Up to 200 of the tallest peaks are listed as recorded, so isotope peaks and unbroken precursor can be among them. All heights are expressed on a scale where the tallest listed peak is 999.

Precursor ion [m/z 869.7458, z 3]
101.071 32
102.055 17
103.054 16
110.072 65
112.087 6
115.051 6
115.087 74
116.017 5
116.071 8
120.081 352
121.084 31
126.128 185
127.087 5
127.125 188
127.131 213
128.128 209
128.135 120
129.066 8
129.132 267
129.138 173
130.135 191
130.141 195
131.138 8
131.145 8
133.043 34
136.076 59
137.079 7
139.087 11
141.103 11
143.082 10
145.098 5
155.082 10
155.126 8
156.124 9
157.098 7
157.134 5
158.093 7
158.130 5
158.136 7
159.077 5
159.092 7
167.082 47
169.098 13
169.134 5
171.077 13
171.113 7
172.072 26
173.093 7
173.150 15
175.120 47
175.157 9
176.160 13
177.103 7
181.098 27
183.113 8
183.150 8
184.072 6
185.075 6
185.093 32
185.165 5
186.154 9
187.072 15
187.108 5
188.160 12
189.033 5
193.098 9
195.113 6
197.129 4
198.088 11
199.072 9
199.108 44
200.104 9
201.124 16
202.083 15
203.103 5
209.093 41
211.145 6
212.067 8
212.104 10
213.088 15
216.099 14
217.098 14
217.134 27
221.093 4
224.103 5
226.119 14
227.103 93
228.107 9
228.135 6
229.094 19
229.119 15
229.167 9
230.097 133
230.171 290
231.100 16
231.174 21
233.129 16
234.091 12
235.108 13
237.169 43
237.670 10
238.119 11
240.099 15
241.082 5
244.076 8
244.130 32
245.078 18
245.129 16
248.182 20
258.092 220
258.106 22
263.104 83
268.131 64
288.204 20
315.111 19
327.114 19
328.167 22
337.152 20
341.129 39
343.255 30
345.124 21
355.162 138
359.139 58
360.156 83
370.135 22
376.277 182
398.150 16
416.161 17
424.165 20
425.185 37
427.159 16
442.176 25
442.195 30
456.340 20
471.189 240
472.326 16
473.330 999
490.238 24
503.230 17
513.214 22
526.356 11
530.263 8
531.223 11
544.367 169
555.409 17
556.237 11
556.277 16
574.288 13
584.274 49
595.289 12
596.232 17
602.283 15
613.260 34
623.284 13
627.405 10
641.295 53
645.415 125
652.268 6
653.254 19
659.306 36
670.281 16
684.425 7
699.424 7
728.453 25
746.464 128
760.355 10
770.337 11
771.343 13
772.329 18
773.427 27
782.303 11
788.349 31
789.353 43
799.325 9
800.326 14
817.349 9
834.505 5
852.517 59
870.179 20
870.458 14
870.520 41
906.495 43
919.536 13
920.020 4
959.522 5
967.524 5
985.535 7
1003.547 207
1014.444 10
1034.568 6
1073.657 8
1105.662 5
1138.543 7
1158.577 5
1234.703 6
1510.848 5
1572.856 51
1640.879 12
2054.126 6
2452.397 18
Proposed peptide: EPFDLGEPEQSNGGFPC(cam)TTAPK(tmt) [99%]
Molecular formula: C111[13C]4H172N27[15N]O39S; Bond coverage: 12 of 21; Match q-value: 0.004; Species: Homo sapiens; Order not shown by the fragments: E1-P2, F3-L5, P8-E9, Q10-F15
Labelled peaks:
* 101.07 = imm(Q)
* 102.06 = a(1)
* 115.05 = GG internal
* 120.08 = imm(F)
* 121.08 = imm(F) isotope
* 126.13 = reporter ion
* 127.13 = reporter ion
* 127.13 = reporter ion
* 128.13 = reporter ion
* 128.14 = reporter ion
* 129.13 = reporter ion
* 129.14 = reporter ion
* 130.14 = reporter ion
* 130.14 = reporter ion
* 131.14 = reporter ion
* 131.15 = reporter ion
* 133.04 = imm(C(cam))
* 141.10 = AP-CO internal
* 145.10 = TA-CO internal
* 155.08 = TA-H2O internal
* 159.08 = GE-CO internal
* 169.10 = AP internal
* 171.11 = LG internal
* 172.07 = NG internal
* 173.09 = TA internal
* 184.07 = SN-H2O internal
* 185.09 = TT-H2O internal
* 187.07 = GE internal
* 198.09 = QS-H2O internal
* 199.11 = a(2)
* 201.12 = DL-CO internal
* 202.08 = SN internal
* 203.10 = TT internal
* 209.09 = b(2)-H2O
* 216.10 = QS internal
* 217.13 = PF-CO internal
* 227.10 = b(2)
* 228.11 = b(2) isotope
* 229.09 = NGG internal
* 229.12 = DL internal
* 230.10 = PC(cam)-CO internal
* 230.17 = intact tag
* 231.10 = PC(cam)-CO internal isotope
* 231.17 = intact tag isotope
* 235.11 = FD-CO internal
* 237.17 = y(2)++
* 237.67 = y(2)++ isotope
* 245.13 = PF internal
* 258.09 = PC(cam) internal
* 263.10 = FD internal
* 337.15 = PEQ-H2O internal
* 341.13 = PC(cam)T-H2O internal
* 355.16 = PEQ internal
* 359.14 = PC(cam)T internal
* 360.16 = PFD internal
* 376.28 = y(1)
* 442.20 = PEQS internal
* 471.19 = b(4)-H2O
* 473.33 = y(2)
* 526.36 = y(3)-H2O
* 530.26 = PFDLG internal
* 531.22 = PC(cam)TTA internal
* 544.37 = y(3)
* 556.24 = PEQSN internal
* 574.29 = a(5)
* 584.27 = b(5)-H2O
* 602.28 = b(5)
* 613.26 = PEQSNG internal
* 627.41 = y(4)-H2O
* 641.30 = b(6)-H2O
* 645.42 = y(4)
* 659.31 = b(6)
* 728.45 = y(5)-H2O
* 746.46 = y(5)
* 760.36 = a(7)
* 770.34 = b(7)-H2O
* 788.35 = b(7)
* 906.50 = y(6)
* 985.54 = y(7)-H2O
* 1003.55 = y(7)
* 1014.44 = b(9)

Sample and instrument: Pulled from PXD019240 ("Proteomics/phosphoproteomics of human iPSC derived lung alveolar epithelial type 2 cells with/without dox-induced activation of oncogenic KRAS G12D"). The material is from Homo sapiens. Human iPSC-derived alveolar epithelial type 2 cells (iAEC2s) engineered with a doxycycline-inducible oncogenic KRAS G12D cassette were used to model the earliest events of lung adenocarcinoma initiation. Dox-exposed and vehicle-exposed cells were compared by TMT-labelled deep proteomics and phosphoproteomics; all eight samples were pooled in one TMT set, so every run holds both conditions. Peptides were generated by digestion with trypsin. Mass spectrometer: Q Exactive HF-X. The software merged each recognised isotope cluster into one peak at charge 1.